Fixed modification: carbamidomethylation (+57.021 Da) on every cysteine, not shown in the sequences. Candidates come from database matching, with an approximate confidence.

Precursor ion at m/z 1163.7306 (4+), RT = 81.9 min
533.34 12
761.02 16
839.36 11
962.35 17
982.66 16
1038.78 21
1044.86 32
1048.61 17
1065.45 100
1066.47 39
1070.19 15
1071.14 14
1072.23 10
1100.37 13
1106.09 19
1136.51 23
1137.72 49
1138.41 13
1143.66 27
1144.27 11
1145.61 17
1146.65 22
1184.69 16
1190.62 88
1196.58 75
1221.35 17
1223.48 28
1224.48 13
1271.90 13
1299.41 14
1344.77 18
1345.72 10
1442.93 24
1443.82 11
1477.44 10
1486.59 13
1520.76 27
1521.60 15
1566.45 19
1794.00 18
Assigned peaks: 839.36 [y7]; 1065.45 [y9 +PE]; 533.34 [y9^2+]; 1136.51 [y10 +A]; 1223.48 [y11 +S]; 1520.76 [y14 +PSL]; 761.02 [y14^2+]; 982.66 [y18^2+]; 1106.09 [y20^2+ +SC]; 1221.35 [b20^2+]; 1486.59 [b25^2+]; 1044.86 [b26^3+ +C]; 1196.58 [b31^3+]; 1271.90 [y23^2+ or b33^3+]; 1066.47 [y9 iso1]; 1224.48 [y11 iso1]; 1521.60 [y14 iso1]
Best hit: RPDFCPLQ(+0.98)CPAHSHYELCGDSCPVSCPSLSAPEGCESACR, 55%; R(+0.98)PDFCPLQCPAHSHYELCGDSCPVSCPSLSAPEGCESACR, 10%; RPDFCPLQCPAHSHYELCGDSCPVSCPSLSAPEGCESACR with an M+1 precursor, 5%
Measured neutral mass: 4650.893 Da

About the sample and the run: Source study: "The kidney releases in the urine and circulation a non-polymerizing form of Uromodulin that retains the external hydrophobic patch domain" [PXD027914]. The origin of the sample is Homo sapiens. Sample conditions: method: Orbitrap Fusion Lumos, trypsin digest, CID. The peptides result from digestion with trypsin. Fragmentation was done with CID. Expect fragment mass errors of up to 0.5 m/z.